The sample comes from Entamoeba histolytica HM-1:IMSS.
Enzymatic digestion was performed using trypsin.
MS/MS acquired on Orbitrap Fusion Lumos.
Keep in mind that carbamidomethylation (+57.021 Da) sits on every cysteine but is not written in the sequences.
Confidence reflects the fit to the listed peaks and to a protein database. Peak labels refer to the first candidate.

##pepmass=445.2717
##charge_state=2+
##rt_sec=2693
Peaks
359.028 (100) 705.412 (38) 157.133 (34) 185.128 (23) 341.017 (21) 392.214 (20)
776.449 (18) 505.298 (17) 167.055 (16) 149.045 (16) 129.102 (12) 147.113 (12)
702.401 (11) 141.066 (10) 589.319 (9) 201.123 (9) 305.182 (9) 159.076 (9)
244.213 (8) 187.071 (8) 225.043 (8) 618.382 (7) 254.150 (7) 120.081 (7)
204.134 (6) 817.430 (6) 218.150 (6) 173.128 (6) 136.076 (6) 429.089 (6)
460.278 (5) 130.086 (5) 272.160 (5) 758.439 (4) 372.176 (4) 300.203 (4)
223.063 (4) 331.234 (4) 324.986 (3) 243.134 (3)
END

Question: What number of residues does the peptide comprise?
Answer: 9 amino acid residues.

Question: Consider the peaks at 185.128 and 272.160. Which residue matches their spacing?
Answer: The observed gap, 87.032, agrees with the residue mass of serine (S), 87.032.

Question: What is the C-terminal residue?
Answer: K (lysine).

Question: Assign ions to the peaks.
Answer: 147.11 is y1 | 204.13 is y2 | 305.18 is y3 | 392.21 is y4 | 505.30 is y5 | 618.38 is y6 | 705.41 is y7 | 776.45 is y8 | 185.13 is b2 | 272.16 is b3 | 129.10 is y1-H2O | 130.09 is y1-NH3 | 758.44 is y8-H2O | 254.15 is b3-H2O | 157.13 is a2 | 141.07 is internal-AS-H2O | 159.08 is internal-AS | 173.13 is internal-SL-CO | 201.12 is internal-SL

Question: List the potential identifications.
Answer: LASLISTGK
Estimated probability: 99%
Lower-ranked matches: none close
Probably co-isolated: ADLEELAK, 2+, precursor 444.74. Ions: 187.07 is b2 | 218.15 is y2 | 331.23 is y3 | 460.28 is y4 | 589.32 is y5 | 702.40 is y6 | 817.43 is y7